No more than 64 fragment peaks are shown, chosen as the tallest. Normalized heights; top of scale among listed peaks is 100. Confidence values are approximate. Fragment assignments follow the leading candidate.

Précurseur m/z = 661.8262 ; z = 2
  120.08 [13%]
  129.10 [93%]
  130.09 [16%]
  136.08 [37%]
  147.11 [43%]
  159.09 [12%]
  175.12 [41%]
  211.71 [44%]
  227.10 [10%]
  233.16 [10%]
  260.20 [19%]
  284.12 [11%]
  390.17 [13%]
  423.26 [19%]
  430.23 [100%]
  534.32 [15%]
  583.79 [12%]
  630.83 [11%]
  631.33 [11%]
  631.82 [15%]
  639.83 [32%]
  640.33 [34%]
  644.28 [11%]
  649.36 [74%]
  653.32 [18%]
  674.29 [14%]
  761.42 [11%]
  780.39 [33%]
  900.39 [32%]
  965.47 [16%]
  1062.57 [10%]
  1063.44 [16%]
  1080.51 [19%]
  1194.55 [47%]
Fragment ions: y1 = 147.11; y2 = 260.20; y3 = 423.26; y5 = 649.36; y6 = 780.39; y8 = 965.47; y9 = 1080.51; y10 = 1194.55; b6 = 674.29; b8 = 900.39; b9 = 1063.44; y1-18 = 129.10; y1-17 = 130.09; parent-17(2+) = 653.32; int PE = 227.10; int PEY = 390.17; Y immonium = 136.08
Suggested sequence: KNDGQMPEYLK, 99%
PTMs: none
Chemical formula: C57H91N15O19S
Theoretical neutral mass: 1321.6336 Da
Share of listed intensity explained: 57%
Backbone bonds with an ion: 8 of 10
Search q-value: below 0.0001
Protein match: Glycosyl transferase, group 1 family protein (BruAb1_0988, Q57DE5)
Neutral mass: 1321.638 Da

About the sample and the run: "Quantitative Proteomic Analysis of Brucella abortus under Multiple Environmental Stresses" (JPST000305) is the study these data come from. The biological source of the sample is Brucella abortus. Conditions of this sample: strain: 104-M; material: cells. Digestion was done with trypsin. Instrument: Q Exactive.